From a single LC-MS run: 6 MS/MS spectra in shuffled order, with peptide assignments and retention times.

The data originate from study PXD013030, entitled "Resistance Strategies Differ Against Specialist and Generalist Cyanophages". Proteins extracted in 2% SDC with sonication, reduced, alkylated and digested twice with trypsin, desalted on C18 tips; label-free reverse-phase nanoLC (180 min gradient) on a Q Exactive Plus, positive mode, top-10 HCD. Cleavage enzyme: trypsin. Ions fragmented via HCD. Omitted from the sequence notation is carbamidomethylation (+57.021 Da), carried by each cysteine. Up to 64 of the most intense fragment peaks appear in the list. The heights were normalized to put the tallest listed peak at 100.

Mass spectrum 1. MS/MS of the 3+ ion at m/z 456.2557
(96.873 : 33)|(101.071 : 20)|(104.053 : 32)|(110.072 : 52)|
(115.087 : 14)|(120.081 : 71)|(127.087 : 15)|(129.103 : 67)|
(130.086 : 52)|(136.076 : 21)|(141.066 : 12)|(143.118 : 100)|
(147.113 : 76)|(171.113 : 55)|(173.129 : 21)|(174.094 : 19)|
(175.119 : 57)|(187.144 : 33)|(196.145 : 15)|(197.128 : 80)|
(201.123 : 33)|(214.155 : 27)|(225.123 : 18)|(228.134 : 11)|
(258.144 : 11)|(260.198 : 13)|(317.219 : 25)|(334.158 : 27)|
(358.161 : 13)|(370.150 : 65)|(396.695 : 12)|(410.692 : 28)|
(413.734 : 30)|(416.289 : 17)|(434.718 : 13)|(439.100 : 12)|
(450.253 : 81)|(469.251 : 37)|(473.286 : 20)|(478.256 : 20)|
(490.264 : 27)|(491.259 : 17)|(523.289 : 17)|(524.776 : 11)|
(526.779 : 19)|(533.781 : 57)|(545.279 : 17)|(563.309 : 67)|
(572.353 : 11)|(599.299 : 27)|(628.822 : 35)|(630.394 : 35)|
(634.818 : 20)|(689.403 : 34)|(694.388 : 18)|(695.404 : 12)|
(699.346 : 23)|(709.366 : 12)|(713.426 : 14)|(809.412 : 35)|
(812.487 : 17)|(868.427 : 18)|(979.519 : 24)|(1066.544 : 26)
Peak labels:
m/z 147.113: y1 +K
m/z 260.198: y2 +I
m/z 317.219: y3 +G
m/z 416.289: y4 +V
m/z 689.403: y6 +CL
m/z 413.734: y7^2+ +H
m/z 478.256: y8^2+ +E
m/z 563.309: y10^2+ +GI
m/z 129.103: y1-H2O
m/z 130.086: y1-NH3
m/z 469.251: y8-H2O^2+
m/z 225.123: b2-NH3
m/z 523.289: b5-H2O
m/z 410.692: b7-H2O^2+
m/z 545.279: b10-H2O^2+
m/z 101.071: a1
m/z 214.155: a2
m/z 450.253: p-H2O^3+
m/z 110.072: immonium H
Top candidate: QLGIEHCLVGIK
Confidence: 0.99
Also possible: nothing close
Recorded at 131.3 min

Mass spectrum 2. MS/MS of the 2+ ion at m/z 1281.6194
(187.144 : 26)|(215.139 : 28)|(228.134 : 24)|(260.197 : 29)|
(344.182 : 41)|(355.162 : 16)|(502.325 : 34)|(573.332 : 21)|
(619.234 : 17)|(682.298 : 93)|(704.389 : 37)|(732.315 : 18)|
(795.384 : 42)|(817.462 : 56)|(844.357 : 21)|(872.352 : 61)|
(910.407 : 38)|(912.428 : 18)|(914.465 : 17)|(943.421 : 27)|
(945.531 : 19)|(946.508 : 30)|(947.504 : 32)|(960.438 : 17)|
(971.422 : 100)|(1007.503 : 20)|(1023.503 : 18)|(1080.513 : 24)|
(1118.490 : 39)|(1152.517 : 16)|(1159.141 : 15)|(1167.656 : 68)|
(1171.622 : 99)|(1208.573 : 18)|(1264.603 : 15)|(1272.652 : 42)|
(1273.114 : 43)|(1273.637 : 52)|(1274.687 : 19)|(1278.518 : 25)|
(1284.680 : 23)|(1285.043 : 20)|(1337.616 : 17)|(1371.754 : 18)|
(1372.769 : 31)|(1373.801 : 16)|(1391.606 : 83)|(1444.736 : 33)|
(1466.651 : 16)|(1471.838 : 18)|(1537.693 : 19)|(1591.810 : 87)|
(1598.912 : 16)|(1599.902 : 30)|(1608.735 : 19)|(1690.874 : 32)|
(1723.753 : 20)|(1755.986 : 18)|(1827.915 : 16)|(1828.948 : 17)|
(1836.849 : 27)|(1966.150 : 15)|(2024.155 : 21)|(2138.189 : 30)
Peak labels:
m/z 260.197: y2 +LK
m/z 502.325: y4 +EI
m/z 704.389: y6 +SD
m/z 817.462: y7 +I
m/z 945.531: y8 +Q
m/z 1171.622: y10 +PE
m/z 1444.736: y12 +CL
m/z 1591.810: y13 +F
m/z 1690.874: y14 +V
m/z 1827.915: y15 +H
m/z 914.465: y15^2+
m/z 1007.503: y17^2+ +DA
m/z 872.352: b8
m/z 971.422: b9 +V
m/z 1118.490: b10 +F
m/z 1278.518: b11 +C
m/z 1391.606: b12 +L
m/z 1208.573: b21^2+
m/z 844.357: a8
m/z 1273.114: p-NH3^2+
m/z 355.162: internal PEQ
Top candidate: GFTQDDAHVFCLPEQISDEILK
Confidence: 0.99
Also possible: nothing close
Recorded at 221.1 min

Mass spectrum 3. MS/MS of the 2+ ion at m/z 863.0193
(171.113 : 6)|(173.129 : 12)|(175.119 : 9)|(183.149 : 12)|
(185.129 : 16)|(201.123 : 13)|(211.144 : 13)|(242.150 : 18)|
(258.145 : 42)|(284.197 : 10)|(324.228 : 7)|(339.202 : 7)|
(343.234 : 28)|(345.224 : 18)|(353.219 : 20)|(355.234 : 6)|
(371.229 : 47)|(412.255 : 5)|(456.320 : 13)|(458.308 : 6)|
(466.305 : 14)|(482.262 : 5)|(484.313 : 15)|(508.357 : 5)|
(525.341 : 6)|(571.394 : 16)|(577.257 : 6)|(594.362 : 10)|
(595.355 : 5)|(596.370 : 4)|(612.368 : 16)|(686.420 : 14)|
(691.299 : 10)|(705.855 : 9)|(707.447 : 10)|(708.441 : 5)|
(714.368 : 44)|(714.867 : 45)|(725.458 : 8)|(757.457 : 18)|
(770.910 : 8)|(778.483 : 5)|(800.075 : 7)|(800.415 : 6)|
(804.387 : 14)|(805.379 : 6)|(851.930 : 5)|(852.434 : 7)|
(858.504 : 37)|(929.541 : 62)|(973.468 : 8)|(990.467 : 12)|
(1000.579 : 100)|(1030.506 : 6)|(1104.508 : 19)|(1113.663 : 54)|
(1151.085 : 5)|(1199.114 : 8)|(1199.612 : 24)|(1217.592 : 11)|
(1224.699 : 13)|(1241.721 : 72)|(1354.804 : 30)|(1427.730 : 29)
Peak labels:
m/z 175.119: y1 +R
m/z 345.224: y3 +GL
m/z 458.308: y4 +I
m/z 571.394: y5 +L
m/z 686.420: y6 +D
m/z 757.457: y7 +A
m/z 858.504: y8 +T
m/z 929.541: y9 +A
m/z 1000.579: y10 +A
m/z 1113.663: y11 +L
m/z 1241.721: y12 +Q
m/z 1354.804: y13 +I
m/z 201.123: b2 +SI
m/z 258.145: b3 +G
m/z 371.229: b4 +L
m/z 484.313: b5 +I
m/z 612.368: b6 +Q
m/z 725.458: b7 +L
m/z 1224.699: y12-NH3
m/z 353.219: b4-H2O
m/z 466.305: b5-H2O
m/z 594.362: b6-H2O
m/z 707.447: b7-H2O
m/z 778.483: b8-H2O
m/z 173.129: a2
m/z 343.234: a4
m/z 456.320: a5
m/z 171.113: internal IG
m/z 242.150: internal IQ
m/z 284.197: internal IGL
m/z 355.234: internal LIQ
m/z 412.255: internal GLIQ
Top candidate: SIGLIQLAATADLIGLR
Confidence: 0.99
Also possible: nothing close
Likely co-fragmented peptide: LAIPLLNWLNSEEGR, charge 2, m/z 862.98; its peaks: b2 185.129, y5 577.257, y6 691.299, y7 804.387, y8 990.467, y9 1104.508, y10 1217.592, y12 1427.730
Recorded at 227.9 min

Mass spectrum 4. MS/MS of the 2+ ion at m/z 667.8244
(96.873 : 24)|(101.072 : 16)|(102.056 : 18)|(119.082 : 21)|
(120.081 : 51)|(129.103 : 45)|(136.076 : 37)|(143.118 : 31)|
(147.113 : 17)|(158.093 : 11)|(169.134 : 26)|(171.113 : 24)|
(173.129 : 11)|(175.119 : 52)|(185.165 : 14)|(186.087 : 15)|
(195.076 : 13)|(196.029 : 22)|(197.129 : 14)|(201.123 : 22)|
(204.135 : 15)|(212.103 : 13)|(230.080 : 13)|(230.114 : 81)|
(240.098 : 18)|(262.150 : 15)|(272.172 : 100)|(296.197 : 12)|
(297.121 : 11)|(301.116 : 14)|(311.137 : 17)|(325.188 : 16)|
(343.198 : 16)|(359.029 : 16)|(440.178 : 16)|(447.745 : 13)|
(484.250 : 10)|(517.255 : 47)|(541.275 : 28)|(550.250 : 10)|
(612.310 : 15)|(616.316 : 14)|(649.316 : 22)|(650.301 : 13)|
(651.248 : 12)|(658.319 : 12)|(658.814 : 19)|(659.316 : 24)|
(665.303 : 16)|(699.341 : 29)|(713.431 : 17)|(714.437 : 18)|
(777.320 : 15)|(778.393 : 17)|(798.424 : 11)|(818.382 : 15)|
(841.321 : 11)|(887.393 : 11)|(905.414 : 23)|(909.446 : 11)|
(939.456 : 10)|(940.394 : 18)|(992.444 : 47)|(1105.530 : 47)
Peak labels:
m/z 175.119: y1 +R
m/z 616.316: y6
m/z 905.414: y9 +SSD
m/z 992.444: y10 +S
m/z 1105.530: y11 +L
m/z 230.114: b2 +TQ
m/z 343.198: b3 +L
m/z 517.255: b5 +SS
m/z 818.382: b8 +SDV
m/z 158.093: y1-NH3
m/z 887.393: y9-H2O
m/z 212.103: b2-H2O
m/z 325.188: b3-H2O
m/z 658.814: p-H2O^2+
m/z 659.316: p-NH3^2+
m/z 101.072: immonium Q
Top candidate: TQLSSSDVPGMGR
Confidence: 0.99
Also possible: nothing close
Recorded at 105.0 min

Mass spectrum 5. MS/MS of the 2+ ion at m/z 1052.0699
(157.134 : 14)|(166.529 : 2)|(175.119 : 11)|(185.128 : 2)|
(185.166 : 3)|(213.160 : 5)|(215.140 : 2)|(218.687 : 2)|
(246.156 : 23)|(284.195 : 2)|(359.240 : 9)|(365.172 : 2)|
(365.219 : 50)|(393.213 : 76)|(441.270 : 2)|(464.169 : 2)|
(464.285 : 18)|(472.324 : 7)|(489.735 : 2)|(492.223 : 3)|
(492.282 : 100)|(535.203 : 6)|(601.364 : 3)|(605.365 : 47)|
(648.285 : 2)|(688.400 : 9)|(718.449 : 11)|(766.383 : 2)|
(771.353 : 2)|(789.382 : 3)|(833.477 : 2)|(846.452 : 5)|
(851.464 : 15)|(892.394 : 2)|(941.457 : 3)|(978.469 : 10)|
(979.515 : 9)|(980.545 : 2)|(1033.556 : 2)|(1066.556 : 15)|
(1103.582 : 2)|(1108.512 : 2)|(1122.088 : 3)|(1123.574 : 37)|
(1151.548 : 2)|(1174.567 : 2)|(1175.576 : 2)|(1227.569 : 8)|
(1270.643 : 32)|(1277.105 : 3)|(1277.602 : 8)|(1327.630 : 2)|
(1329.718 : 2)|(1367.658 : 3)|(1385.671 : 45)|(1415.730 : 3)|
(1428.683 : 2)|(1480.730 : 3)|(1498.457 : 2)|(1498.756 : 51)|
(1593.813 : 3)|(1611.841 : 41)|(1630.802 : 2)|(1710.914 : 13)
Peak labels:
m/z 175.119: y1 +R
m/z 246.156: y2 +A
m/z 359.240: y3 +I
m/z 472.324: y4 +L
m/z 601.364: y5 +E
m/z 688.400: y6 +S
m/z 851.464: y7 +Y
m/z 979.515: y8 +Q
m/z 1066.556: y9 +S
m/z 1123.574: y10 +G
m/z 1270.643: y11 +F
m/z 1385.671: y12 +D
m/z 1498.756: y13 +L
m/z 1611.841: y14 +I
m/z 1710.914: y15 +V
m/z 393.213: b4
m/z 492.282: b5 +V
m/z 605.365: b6 +I
m/z 718.449: b7 +L
m/z 833.477: b8 +D
m/z 980.545: b9 +F
m/z 1415.730: b13
m/z 1367.658: y12-H2O
m/z 365.219: a4
m/z 464.285: a5
m/z 157.134: internal AI-CO
m/z 185.128: internal AI
m/z 185.166: internal IV-CO
m/z 213.160: internal IV
m/z 284.195: internal AIV
m/z 441.270: internal VILD
Top candidate: (-17.03)-QPAIVILDFGSQYSELIAR
Confidence: 0.90
Also possible: nothing close
Recorded at 229.1 min

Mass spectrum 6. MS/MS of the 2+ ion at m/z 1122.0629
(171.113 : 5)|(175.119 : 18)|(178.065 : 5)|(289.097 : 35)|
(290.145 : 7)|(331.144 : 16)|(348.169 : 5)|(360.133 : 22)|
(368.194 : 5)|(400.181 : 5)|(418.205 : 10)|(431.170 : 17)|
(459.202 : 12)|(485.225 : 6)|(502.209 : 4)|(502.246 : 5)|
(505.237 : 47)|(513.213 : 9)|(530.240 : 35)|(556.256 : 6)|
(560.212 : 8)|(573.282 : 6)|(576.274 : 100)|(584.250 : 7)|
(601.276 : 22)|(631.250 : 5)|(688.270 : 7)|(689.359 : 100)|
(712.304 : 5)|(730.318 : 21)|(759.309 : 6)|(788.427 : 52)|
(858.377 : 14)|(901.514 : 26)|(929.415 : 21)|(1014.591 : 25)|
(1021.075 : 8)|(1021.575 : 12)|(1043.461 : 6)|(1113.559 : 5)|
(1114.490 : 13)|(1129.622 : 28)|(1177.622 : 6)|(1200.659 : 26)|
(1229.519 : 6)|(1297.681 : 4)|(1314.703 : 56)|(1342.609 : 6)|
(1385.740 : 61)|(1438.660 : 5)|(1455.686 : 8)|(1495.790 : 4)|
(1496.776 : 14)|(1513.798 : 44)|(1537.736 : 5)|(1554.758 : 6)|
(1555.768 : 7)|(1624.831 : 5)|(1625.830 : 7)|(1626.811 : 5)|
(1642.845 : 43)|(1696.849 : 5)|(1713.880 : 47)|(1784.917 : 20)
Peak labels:
m/z 175.119: y1 +R
m/z 290.145: y2 +D
m/z 418.205: y3 +Q
m/z 505.237: y4 +S
m/z 576.274: y5 +A
m/z 689.359: y6 +I
m/z 788.427: y7 +V
m/z 901.514: y8 +L
m/z 1014.591: y9 +L
m/z 1129.622: y10 +D
m/z 1200.659: y11 +A
m/z 1314.703: y12 +N
m/z 1385.740: y13 +A
m/z 1513.798: y14 +Q
m/z 1642.845: y15 +E
m/z 1713.880: y16 +A
m/z 1784.917: y17 +A
m/z 171.113: b2 +AV
m/z 331.144: b3 +C
m/z 459.202: b4 +Q
m/z 530.240: b5 +A
m/z 601.276: b6 +A
m/z 730.318: b7 +E
m/z 858.377: b8 +Q
m/z 929.415: b9 +A
m/z 1043.461: b10 +N
m/z 1114.490: b11 +A
m/z 1229.519: b12 +D
m/z 1342.609: b13 +L
m/z 1455.686: b14 +L
m/z 1554.758: b15 +V
m/z 1297.681: y12-NH3
m/z 1495.790: y14-H2O
m/z 1496.776: y14-NH3
m/z 1624.831: y15-H2O
m/z 1696.849: y16-NH3
m/z 513.213: b5-NH3
m/z 584.250: b6-NH3
m/z 712.304: b7-H2O
m/z 1438.660: b14-NH3
m/z 1537.736: b15-NH3
m/z 502.246: a5
m/z 573.282: a6
m/z 289.097: internal CQ
m/z 360.133: internal CQA
m/z 400.181: internal QAAE
m/z 431.170: internal CQAA
m/z 1555.768: b15 iso1
m/z 1625.830: y15-H2O iso1
Top candidate: AVCQAAEQANADLLVIASQDR
Confidence: 0.99
Also possible: nothing close
Recorded at 182.7 min